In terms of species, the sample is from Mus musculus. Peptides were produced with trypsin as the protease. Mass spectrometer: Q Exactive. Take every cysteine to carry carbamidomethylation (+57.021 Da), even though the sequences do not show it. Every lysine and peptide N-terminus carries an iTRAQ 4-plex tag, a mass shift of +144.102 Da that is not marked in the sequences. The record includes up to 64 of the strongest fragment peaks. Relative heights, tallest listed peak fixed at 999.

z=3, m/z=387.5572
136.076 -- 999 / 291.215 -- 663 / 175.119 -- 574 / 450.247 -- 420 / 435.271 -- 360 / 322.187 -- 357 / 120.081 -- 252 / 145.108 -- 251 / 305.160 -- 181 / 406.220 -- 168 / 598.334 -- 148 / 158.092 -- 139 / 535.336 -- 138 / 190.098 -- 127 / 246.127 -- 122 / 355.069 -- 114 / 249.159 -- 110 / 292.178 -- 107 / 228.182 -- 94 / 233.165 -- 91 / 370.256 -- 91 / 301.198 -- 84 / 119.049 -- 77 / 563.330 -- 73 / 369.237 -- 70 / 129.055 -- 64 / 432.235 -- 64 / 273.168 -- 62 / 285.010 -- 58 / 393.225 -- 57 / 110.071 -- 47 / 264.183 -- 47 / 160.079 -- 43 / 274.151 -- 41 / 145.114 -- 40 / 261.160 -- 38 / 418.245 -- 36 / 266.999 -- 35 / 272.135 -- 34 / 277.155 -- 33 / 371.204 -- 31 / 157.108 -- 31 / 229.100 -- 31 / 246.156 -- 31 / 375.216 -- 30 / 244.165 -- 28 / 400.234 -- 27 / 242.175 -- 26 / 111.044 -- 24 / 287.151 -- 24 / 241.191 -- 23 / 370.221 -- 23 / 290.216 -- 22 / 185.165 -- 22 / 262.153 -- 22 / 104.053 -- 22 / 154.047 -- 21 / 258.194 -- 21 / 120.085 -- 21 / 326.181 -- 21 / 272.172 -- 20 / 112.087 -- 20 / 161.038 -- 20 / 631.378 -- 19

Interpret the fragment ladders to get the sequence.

The precursor at m/z 387.5572, charge 3+, has a neutral mass of 1159.650 Da.

y fragments, read from the C-terminus, starting with one water and one proton (19.018):
y1 175.119: +156.101 = R
y2 322.187: +147.068 = F
y3 435.271: +113.084 = L/I
y4 598.334: +163.063 = Y
From the end of the y ladder to the whole peptide (MH+): 562.32 = a stretch that the mass alone does not identify

b series (read from the N-terminus; start 1.007, a proton):
b1 292.178: +291.171 = F with the terminal +144.10
b2 393.225: +101.047 = T
b3 450.247: +57.022 = G
b4 563.330: +113.083 = L/I

The match is the peptide FTGLYLFR. Its calculated mass is 1159.651 Da. Telling L from I takes more than these masses.

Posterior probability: 0.99
Peak assignments: 175.119 [y1], 322.187 [y2], 435.271 [y3], 598.334 [y4], 292.178 [b1], 393.225 [b2], 450.247 [b3], 563.330 [b4], 157.108 [y1-H2O], 158.092 [y1-NH3], 305.160 [y2-NH3], 418.245 [y3-NH3], 375.216 [b2-H2O], 432.235 [b3-H2O], 264.183 [a1], 535.336 [a4], 233.165 [int. LF-CO], 249.159 [int. LY-CO], 261.160 [int. LF], 277.155 [int. LY], 112.087 [immonium R-NH3], 120.081 [immonium F], 136.076 [immonium Y], 145.108 [cleaved tag]